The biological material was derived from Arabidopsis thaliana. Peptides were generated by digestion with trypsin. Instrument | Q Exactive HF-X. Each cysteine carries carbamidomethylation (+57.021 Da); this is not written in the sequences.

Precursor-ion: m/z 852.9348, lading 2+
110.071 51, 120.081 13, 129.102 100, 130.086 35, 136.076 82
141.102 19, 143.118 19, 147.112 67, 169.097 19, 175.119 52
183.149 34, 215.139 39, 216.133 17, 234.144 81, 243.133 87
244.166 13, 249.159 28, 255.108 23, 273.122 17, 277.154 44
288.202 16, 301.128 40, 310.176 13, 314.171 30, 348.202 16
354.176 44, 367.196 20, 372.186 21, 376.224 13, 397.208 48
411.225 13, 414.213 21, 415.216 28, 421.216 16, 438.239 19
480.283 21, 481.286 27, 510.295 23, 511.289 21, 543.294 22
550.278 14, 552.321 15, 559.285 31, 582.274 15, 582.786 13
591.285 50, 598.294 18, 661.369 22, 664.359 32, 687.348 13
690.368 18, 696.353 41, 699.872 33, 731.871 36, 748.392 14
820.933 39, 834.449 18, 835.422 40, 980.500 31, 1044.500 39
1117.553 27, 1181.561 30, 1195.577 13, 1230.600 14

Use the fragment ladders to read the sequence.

The neutral mass is 1703.855 Da for the 2+ precursor at m/z 852.9348.

y ladder, read from the C-terminal end, beginning with water plus a proton (19.018):
y1 147.112: +128.094 = K
y2 234.144: +87.032 = S
y3 397.208: +163.064 = Y
y4 510.295: +113.087 = L/I
y ion 1044.500: +534.205 = an unread stretch
y ion 1181.561: +137.061 = H
MH+ exceeds the last y ion by 523.30, corresponding to an unread stretch

We read the b series from the N-terminus, starting from a proton (1.007):
b2 243.133: +242.126 = possibly E + L/I, or K + N (order not shown)
b3 314.171: +71.038 = A
b4 411.225: +97.054 = P
b6 661.369: +250.144 = possibly H + L/I (order not shown)
b7 748.392: +87.023 = S
b8 835.422: +87.030 = S
b ion 1195.577: +360.155 = an unread stretch

Between the cleavages of b 411.225 and y 1181.561, by the precursor mass: 113.08 = L/I

Together the steps give <gap 242.126>APLHSS<gap 360.155>LYSK, with each open stretch written as its mass. I and L are not distinguished.

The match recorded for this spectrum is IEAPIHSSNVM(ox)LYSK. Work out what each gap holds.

IE weighs 242.127, for the gap of 242.126.
NVM(ox) weighs 360.147, for the gap of 360.155.
The whole peptide comes to 1703.855 Da, against 1703.855 measured.

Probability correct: 0.99
Peak annotations: 147.112: y1 | 234.144: y2 | 397.208: y3 | 510.295: y4 | 1044.500: y9 | 1181.561: y10 | 591.285: y10++ | 696.353: y12++ | 731.871: y13++ | 243.133: b2 | 314.171: b3 | 411.225: b4 | 661.369: b6 | 748.392: b7 | 835.422: b8 | 1195.577: b11 | 598.294: b11++ | 129.102: y1-H2O | 130.086: y1-NH3 | 216.133: y2-H2O | 980.500: y9-CH4SO | 559.285: y10-CH4SO++ | 582.274: y10-H2O++ | 687.348: y12-H2O++ | 699.872: y13-CH4SO++ | 215.139: a2 | 820.933: prec-CH4SO++ | 141.102: internal AP-CO | 169.097: internal AP | 249.159: internal LY-CO | 277.154: internal LY | 348.202: internal PIH | 110.071: Imm-H | 136.076: Imm-Y